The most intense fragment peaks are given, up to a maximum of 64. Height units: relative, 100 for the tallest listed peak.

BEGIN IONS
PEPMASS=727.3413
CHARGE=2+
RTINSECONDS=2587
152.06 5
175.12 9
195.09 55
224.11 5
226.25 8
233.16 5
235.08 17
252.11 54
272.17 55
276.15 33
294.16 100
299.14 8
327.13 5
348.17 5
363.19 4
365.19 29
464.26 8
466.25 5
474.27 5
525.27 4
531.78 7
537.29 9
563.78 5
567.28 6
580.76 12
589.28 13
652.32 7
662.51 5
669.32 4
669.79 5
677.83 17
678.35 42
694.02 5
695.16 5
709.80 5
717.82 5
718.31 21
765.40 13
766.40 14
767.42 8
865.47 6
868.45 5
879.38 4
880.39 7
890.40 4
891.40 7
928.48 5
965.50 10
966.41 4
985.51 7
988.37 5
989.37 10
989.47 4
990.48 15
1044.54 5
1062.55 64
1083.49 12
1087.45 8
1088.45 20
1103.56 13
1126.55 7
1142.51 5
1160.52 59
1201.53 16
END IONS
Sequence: HGVPPPLS(ph)PETDK
Confidence: near certain, 99%
Mods: phosphorylation on S8
Elemental formula: C61H97N16O23P
Precursor mass error: +2.1 ppm
Bond coverage: 5 of 12
Observed mass: 1452.668 Da
Order not shown by the fragments: H1-G2, P6-S8, P9-E10, T11-K13
Identified fragments: 195.09 = b2, 276.15 = b3-H2O, 294.16 = b3, 363.19 = y3, 531.78 = y10-H3PO4++, 580.76 = y10++, 589.28 = y5, 678.35 = precursor-H3PO4++, 767.42 = b8-H3PO4, 868.45 = y8-H3PO4, 965.50 = y9-H3PO4, 966.41 = y8, 1062.55 = y10-H3PO4, 1142.51 = y10-H2O, 1160.52 = y10
Likely interfering peptide: YYC(cam)TVIDAPGHR [z=2] - 175.12 = y1, 327.13 = b2, 466.25 = y4, 537.29 = y5, 652.32 = y6, 765.40 = y7

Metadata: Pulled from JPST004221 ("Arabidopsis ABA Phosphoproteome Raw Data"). Sample: Arabidopsis thaliana. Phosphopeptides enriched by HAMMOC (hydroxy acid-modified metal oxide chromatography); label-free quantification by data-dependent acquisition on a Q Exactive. Conditions of this sample: strain: Col-0; genotype: wild type; material: shoot; treatment: abscisic acid (ABA); dose: 50 µM; time: 90 min; extract: phosphopeptide enrichment (HAMMOC). Protease for the digest: trypsin. MS instrument: Q Exactive | fragmentation: HCD.